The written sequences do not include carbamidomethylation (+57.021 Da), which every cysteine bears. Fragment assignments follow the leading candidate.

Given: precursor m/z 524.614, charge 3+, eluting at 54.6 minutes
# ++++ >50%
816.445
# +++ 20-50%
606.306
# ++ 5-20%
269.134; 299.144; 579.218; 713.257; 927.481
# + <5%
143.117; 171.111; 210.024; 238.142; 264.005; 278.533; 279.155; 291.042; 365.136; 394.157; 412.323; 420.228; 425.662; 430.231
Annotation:
ion	m/z
y3+ +CLK	420.23
y4+ +W	606.31
y6+ +PL	816.45
b2+ +GI	171.11
y7-NH3+	927.48
a2+	143.12
Match: GIGAESIQPLWCLK (confidence 90%)
PTMs: only the fixed ones
Formula: C71H114N18O20S
Calculated monoisotopic mass: 1570.8177 Da
Bonds covered: 4 of 13
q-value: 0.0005
Precursor neutral mass: 1570.820 Da
Stretches of unproven order: G1-I2, G3-Q8, P9-L10, C12-K14

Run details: Digested with trypsin. Data acquired on Q Exactive.